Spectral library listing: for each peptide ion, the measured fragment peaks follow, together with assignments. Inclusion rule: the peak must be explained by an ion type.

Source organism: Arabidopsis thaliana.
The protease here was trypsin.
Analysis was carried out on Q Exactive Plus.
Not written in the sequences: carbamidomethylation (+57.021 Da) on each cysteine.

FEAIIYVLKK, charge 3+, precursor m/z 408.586
102.055 4 immonium E
120.080 100 immonium F
129.103 39 y1-H2O+
130.086 4 y1-NH3+
136.076 35 immonium Y
147.112 9 y1+
157.133 25 int(AI-CO)
173.092 4 int(EA-CO)
183.076 2 int(EA-H2O)
185.129 10 int(AI)
199.180 5 int(II-CO)
201.087 7 int(EA)
227.174 2 int(II)
235.143 4 int(YV-CO)
242.186 12 int(LK)
249.124 26 a2+
249.158 3 int(IY-CO)
257.196 3 y2-H2O+
263.139 7 int(YV)
275.208 14 y2+
277.119 18 b2+
277.154 5 int(IY)
296.160 2 int(EAI-H2O)
298.209 2 int(AII)
314.172 4 int(EAI)
348.152 22 b3+
376.221 7 int(IYV)
382.252 2 y6++
388.292 15 y3+
427.252 1 int(EAII)
433.244 5 a4+
461.235 8 b4+
487.357 14 y4+
489.302 1 int(IIYV)
574.327 1 b5+
650.428 22 y5+
763.501 16 y6+
876.591 1 y7+
Match probability: 99%

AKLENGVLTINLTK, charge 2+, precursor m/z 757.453
129.103 100 y1-H2O+
130.086 7 y1-NH3+
147.112 15 y1+
183.112 4 b2-NH3+
187.145 2 int(LT-CO)
200.138 46 b2+
215.140 8 int(LT)
228.134 5 int(IN)
230.151 5 y2-H2O+
248.161 23 y2+
270.180 13 int(GVL)
271.140 3 int(NGV)
295.213 15 b3-H2O+
296.198 3 b3-NH3+
311.170 3 int(TIN-H2O)
313.223 18 b3+
329.182 6 int(TIN)
357.179 2 int(LEN)
361.246 7 y3+
414.268 3 a4+
424.253 3 b4-H2O+
425.240 2 b4-NH3+
442.261 13 b4+
458.262 3 y4-NH3+
475.286 20 y4+
485.272 2 int(KLEN)
539.278 2 b5-NH3+
556.310 4 b5+
588.364 8 y5+
596.303 4 b6-NH3+
684.398 3 b13++
689.431 15 y6+
695.379 4 b7-NH3+
712.402 5 b7+
721.931 5 y13++
748.442 3 precursor-H2O++
748.946 4 precursor-NH3++
802.501 22 y7+
808.460 2 b8-NH3+
825.499 5 b8+
901.579 6 y8+
908.531 2 b9-H2O+
909.519 2 b9-NH3+
926.530 5 b9+
958.586 16 y9+
1021.615 2 b10-H2O+
1039.622 5 b10+
1055.614 2 y10-NH3+
1072.631 19 y10+
1153.659 6 b11+
1183.672 3 y11-H2O+
1184.650 3 y11-NH3+
1201.679 19 y11+
1266.759 3 b12+
1314.743 20 y12+
Match probability: 99%

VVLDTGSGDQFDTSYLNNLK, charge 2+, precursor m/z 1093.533
101.070 6 immonium Q
120.080 3 immonium F
129.102 15 y1-H2O+
130.086 8 y1-NH3+
136.075 7 immonium Y
147.111 20 y1+
171.149 69 a2+
185.163 3 int(VL-CO)
199.070 3 int(DT-H2O)
199.142 100 b2+
201.121 8 int(LD-CO)
213.159 6 int(VL)
217.079 11 int(DT)
228.133 6 int(LN)
229.117 11 int(LD)
260.194 13 y2+
312.152 8 int(LDT-H2O)
312.224 12 b3+
317.107 3 int(GSGD)
328.182 7 int(VLD)
330.164 20 int(LDT)
374.240 20 y3+
391.195 3 int(YLN)
427.250 14 b4+
429.233 6 int(VLDT)
471.253 11 y4-NH3+
488.275 42 y4+
528.304 11 b5+
567.312 3 b6-H2O+
584.336 6 y5-NH3+
585.329 5 b6+
601.368 35 y5+
764.421 21 y6+
851.465 26 y7+
952.511 33 y8+
972.473 3 b10+
1067.523 37 y9+
1214.588 30 y10+
1325.639 10 y11-NH3+
1342.629 14 y11+
1457.703 9 y12+
1514.707 25 y13+
1601.723 11 y14+
1641.727 3 y15-NH3+
1658.785 22 y15+
1759.807 11 y16+
1874.809 7 y17+
Match probability: 99%